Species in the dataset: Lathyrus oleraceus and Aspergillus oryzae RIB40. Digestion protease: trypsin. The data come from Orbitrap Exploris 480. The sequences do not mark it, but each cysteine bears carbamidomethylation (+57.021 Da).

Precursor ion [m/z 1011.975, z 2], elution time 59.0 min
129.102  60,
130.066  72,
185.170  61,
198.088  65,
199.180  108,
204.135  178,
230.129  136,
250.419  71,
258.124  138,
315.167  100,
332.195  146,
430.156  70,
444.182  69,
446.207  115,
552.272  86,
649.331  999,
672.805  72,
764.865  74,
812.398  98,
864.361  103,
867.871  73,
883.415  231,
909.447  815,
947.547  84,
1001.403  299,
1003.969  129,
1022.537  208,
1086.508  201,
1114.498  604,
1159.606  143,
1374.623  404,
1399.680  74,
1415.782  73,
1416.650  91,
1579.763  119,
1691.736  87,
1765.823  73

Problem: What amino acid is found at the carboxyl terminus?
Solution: K = lysine.

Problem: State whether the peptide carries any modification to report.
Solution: Modifications to report: none.

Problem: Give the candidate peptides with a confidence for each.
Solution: AWGEYQEHLPYPGYQGK
Posterior probability: 99%
Could also be: none found

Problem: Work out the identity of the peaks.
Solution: 649.331 (y6), 909.447 (y8), 1114.498 (b9), 1374.623 (b11), 1001.403 (b8), 883.415 (y15^2+), 1022.537 (y9), 1086.508 (a9), 204.135 (y2), 332.195 (y3), 1159.606 (y10), 258.124 (b2), 230.129 (a2), 1579.763 (y13), 446.207 (internal-PGYQ), 864.361 (b7), 315.167 (y3-17), 812.398 (y7), 1691.736 (b14), 552.272 (y5), 1399.680 (y12-17), 1765.823 (y15), 444.182 (b4), 129.102 (y1-18)

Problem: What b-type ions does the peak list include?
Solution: b2, b4, b7, b8, b9, b11 and b14.

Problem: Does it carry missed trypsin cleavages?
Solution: None present.

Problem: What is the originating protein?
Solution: Acid phosphatase (AO090011000300, Q2U0U6, Aspergillus oryzae), residues 135 to 151.